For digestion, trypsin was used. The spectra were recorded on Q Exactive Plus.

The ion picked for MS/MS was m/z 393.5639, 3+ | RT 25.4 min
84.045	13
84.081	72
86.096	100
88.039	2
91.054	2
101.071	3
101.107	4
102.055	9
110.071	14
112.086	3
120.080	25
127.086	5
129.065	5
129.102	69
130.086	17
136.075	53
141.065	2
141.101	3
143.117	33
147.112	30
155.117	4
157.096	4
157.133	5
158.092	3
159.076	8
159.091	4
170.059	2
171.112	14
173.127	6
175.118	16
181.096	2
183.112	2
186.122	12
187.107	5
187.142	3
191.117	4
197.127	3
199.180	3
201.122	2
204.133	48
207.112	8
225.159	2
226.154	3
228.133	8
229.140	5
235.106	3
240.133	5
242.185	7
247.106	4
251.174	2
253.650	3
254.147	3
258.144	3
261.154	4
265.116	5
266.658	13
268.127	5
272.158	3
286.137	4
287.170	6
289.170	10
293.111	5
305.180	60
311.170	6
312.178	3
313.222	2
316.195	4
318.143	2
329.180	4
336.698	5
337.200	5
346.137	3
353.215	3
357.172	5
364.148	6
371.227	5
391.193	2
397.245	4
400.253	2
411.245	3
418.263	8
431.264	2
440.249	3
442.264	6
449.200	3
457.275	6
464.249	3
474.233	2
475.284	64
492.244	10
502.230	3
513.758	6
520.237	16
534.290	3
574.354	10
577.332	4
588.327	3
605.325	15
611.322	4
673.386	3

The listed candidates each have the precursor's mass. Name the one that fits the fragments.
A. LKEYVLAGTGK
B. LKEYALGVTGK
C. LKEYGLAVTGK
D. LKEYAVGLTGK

D
The matched b and y ions number 6 for A, 8 for B, 7 for C and 10 for D.

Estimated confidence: 99%
Fragment ions: y_1+ at 147.11, y_2+ at 204.13, y_3+ at 305.18, y_4+ at 418.26, y_5+ at 475.28, y_6+ at 574.35, b_2+ at 242.19, b_3+ at 371.23, b_4+ at 534.29, b_5+ at 605.33, y_1-H2O+ at 129.10, y_1-NH3+ at 130.09, y_2-H2O+ at 186.12, y_2-NH3+ at 187.11, y_3-H2O+ at 287.17, y_4-H2O+ at 400.25, y_4-NH3++ at 201.12, y_5-H2O+ at 457.28, y_5-H2O++ at 229.14, b_2-NH3+ at 225.16, b_3-H2O+ at 353.22, a_5+ at 577.33, int(TG-H2O) at 141.07, int(AV-CO) at 143.12, int(VG) at 157.10, int(TG) at 159.08, int(AV) at 171.11, int(YA-CO) at 207.11, int(AVG) at 228.13, int(YA) at 235.11, int(KE-H2O) at 240.13, int(GLT-H2O) at 254.15, int(KE) at 258.14, int(EY-CO) at 265.12, int(GLT) at 272.16, int(EY) at 293.11, int(GLTG) at 329.18, int(EYA-H2O) at 346.14, int(EYA) at 364.15, int(YAVG) at 391.19, int(KEYA) at 492.24, imm E-H2O at 84.05, imm K-NH3 at 84.08, imm L/I at 86.10, imm K at 101.11, imm E at 102.06, imm Y at 136.08